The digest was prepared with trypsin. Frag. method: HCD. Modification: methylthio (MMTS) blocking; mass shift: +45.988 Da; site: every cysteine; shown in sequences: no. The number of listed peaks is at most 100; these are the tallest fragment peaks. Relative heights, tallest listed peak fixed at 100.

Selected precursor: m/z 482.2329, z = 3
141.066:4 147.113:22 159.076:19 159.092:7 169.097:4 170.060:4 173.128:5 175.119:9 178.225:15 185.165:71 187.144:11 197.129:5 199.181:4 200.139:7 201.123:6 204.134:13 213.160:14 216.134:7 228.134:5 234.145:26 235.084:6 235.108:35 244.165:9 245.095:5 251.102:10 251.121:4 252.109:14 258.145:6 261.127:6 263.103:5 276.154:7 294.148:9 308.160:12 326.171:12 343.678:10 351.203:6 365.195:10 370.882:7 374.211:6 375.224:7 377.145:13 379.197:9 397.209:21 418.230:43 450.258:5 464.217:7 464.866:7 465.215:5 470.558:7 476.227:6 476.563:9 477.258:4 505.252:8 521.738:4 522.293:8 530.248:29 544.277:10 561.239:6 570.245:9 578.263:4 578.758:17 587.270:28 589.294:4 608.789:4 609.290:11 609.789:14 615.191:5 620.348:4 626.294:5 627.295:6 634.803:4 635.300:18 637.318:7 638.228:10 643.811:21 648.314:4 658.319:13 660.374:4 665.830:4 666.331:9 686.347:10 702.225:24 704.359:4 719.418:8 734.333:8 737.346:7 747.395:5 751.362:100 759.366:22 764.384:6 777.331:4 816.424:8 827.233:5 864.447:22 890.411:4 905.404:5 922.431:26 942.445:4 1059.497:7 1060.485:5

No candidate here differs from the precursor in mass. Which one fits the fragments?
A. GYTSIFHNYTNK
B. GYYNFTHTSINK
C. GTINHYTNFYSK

C: GTINHYTNFYSK.

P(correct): 0.99
Fragment ions: 147.113 [y1+ +K], 234.145 [y2+ +S], 397.209 [y3+ +Y], 544.277 [y4+ +F], 658.319 [y5+ +N], 759.366 [y6+ +T], 922.431 [y7+ +Y], 1059.497 [y8+ +H], 530.248 [y8++], 587.270 [y9++ +N], 643.811 [y10++ +I], 159.076 [b2+ +GT], 216.134 [y2-H2O+], 379.197 [y3-H2O+], 905.404 [y7-NH3+], 521.738 [y8-NH3++], 578.263 [y9-H2O++], 578.758 [y9-NH3++], 634.803 [y10-H2O++], 635.300 [y10-NH3++], 141.066 [b2-H2O+], 505.252 [b5-H2O+], 244.165 [a3+], 476.227 [prec-H2O+++], 476.563 [prec-NH3+++], 365.195 [internal INH]
Apparently also in the isolation window: VINDFVEK, 2+, precursor 482.26. Ions: 213.160 [b2+], 276.154 [y2+], 375.224 [y3+], 522.293 [y4+], 589.294 [b5+], 637.318 [y5+], 751.362 [y6+], 864.447 [y7+]